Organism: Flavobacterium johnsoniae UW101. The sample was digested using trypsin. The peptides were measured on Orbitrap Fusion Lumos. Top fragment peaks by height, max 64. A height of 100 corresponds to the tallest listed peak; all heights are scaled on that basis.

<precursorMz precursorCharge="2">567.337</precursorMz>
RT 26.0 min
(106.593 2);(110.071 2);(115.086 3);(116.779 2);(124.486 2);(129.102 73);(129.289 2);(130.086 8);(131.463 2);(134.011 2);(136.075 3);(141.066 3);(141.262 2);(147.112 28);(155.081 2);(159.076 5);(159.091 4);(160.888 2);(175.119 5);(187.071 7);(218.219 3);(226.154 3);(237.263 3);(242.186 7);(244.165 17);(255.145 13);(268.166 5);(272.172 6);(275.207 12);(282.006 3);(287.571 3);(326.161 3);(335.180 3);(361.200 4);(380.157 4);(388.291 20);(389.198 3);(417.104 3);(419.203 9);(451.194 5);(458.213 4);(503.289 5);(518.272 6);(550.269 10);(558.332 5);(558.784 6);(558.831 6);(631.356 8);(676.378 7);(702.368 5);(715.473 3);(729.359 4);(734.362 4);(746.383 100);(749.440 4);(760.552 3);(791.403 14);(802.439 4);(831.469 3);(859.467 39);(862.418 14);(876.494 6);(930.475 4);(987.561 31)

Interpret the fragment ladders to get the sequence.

At charge 2+, a precursor m/z of 567.337 gives a neutral mass of 1132.659 Da.

y series, reading in from the C-terminus, initial value water plus a proton (19.018):
y1 147.112: +128.094 = K
y2 275.207: +128.095 = K
y3 388.291: +113.084 = L/I
y ion 715.473: +327.182 = a stretch that the mass alone does not identify
Mass difference, last y ion to MH+: 418.19 = a stretch that the mass alone does not identify

We read the b series from the N-terminus, starting from a proton (1.007):
b ion 419.203: +418.196 = a stretch that the mass alone does not identify
b ion 518.272: +99.069 = V
b ion 631.356: +113.084 = L/I
b ion 746.383: +115.027 = D
b ion 859.467: +113.084 = L/I
b ion 987.561: +128.094 = K
From the last b ion to the whole peptide (MH+, less water): 128.10 = K

From these steps alone: [418.196 Da]VLDLKK. Any L could be I.

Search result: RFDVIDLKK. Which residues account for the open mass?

RFD accounts for the 418.196 gap (calc. 418.196).
The whole peptide comes to 1132.660 Da, against 1132.659 measured.

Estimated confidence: almost certain, 99%
Fragment annotation:
* 746.383 = b6
* 129.102 = y1-18
* 859.467 = b7
* 987.561 = b8
* 147.112 = y1
* 388.291 = y3
* 275.207 = y2
* 419.203 = b3
* 130.086 = y1-17
* 631.356 = b5
* 242.186 = LK internal
* 518.272 = b4
* 558.831 = precursor-18^2+ isotope
* 558.332 = precursor-18^2+
* 729.359 = b6-17
* 831.469 = a7
* 715.473 = y6